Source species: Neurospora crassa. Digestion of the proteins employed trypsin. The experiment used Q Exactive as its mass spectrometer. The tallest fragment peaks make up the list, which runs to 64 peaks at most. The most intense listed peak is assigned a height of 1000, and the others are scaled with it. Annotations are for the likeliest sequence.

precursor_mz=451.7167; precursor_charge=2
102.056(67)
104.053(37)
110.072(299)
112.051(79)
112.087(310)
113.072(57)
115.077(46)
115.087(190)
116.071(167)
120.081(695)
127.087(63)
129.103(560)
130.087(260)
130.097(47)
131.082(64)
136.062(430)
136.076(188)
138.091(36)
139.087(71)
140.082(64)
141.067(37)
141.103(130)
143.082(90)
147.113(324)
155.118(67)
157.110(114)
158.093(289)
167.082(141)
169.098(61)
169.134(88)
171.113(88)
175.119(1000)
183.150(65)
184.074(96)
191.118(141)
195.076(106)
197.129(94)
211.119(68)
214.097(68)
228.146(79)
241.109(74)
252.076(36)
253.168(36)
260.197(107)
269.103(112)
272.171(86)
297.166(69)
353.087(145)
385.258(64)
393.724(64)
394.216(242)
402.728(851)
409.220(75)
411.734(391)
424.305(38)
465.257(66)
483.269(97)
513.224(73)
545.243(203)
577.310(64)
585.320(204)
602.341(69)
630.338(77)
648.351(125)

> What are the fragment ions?
175.119 [y1 +R]; 409.220 [y3 +SF]; 228.146 [b2 +RA]; 157.110 [y1-H2O]; 158.093 [y1-NH3]; 577.310 [y5-H3PO4]; 648.351 [y6-H3PO4]; 211.119 [b2-NH3]; 297.166 [b3-H3PO4]; 483.269 [b5-H3PO4]; 630.338 [b6-H3PO4]; 402.728 [parent-H3PO4^2]; 112.087 [imm. R-NH3]; 120.081 [imm. F]

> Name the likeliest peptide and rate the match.
1) RAS[+79.9663]VSFR (99%)

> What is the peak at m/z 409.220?
Assignment for m/z 409.220: y3, i.e. the last 3 residues (SFR), charge 1+.

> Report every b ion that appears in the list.
b2.

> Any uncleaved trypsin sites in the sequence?
Count: 1. Location: after R1.

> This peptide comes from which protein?
F-box/WD-40 domain-containing protein 2 (fwd-2, Q7S199), residues 99 to 105.